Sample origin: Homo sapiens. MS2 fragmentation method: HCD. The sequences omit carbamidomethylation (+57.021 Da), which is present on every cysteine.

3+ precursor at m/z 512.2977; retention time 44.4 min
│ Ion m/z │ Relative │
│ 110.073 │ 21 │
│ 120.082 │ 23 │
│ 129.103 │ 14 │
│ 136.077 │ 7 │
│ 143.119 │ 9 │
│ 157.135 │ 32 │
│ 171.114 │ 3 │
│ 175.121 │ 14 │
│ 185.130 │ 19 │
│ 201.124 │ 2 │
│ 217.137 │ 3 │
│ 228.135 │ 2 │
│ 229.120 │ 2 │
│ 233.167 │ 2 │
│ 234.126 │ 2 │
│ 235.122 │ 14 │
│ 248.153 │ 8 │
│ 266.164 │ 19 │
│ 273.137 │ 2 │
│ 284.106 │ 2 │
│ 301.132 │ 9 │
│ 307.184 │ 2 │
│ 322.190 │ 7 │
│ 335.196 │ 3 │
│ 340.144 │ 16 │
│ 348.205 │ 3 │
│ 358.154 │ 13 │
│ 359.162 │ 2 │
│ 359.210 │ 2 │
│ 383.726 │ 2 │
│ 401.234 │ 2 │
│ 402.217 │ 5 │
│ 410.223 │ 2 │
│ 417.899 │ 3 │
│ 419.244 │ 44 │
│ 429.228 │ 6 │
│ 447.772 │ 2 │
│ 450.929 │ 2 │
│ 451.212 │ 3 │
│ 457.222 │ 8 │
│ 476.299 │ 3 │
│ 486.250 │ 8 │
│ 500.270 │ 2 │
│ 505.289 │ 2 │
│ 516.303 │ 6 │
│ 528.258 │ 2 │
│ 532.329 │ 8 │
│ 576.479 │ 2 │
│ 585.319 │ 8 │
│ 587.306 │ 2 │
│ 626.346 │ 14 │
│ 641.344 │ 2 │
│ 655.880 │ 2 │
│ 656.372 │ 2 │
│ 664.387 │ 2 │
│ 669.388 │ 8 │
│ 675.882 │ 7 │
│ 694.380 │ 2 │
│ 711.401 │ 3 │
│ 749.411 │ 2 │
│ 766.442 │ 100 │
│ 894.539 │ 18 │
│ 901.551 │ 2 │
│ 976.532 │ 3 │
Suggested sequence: LAVGYHKPHIPFR
Assignment confidence: 0.99
Mods: none
Precursor error: +9.4 ppm
Matched intensity: 83%
From protein: Iduronate 2-sulfatase (IDS, P22304)
Residues: 221-233
Taxon: Homo sapiens
Neutral mass: 1533.871 Da
Order taken from the database: G4-Y5
Fragment annotation: imm(H) at 110.073 | imm(F) at 120.082 | imm(Y) at 136.077 | int. AV-CO at 143.119 | a2 at 157.135 | int. AV at 171.114 | y1 at 175.121 | b2 at 185.130 | int. AVG at 228.135 | int. PH at 235.122 | int. HK at 266.164 | int. YH-CO at 273.137 | int. YH at 301.132 | y2 at 322.190 | y5 2+ at 335.196 | int. PHI at 348.205 | int. GYH at 358.154 | y6 2+ at 383.726 | y3-H2O at 401.234 | y3-NH3 at 402.217 | y10 3+ at 417.899 | y3 at 419.244 | int. YHK at 429.228 | y7 2+ at 447.772 | int. VGYH at 457.222 | int. KPHI at 476.299 | int. GYHK at 486.250 | y8 2+ at 516.303 | y4 at 532.329 | y10 2+ at 626.346 | b6 at 641.344 | y5 at 669.388 | y11 2+ at 675.882 | y12 2+ at 711.401 | y6-NH3 at 749.411 | y6 at 766.442 | y7 at 894.539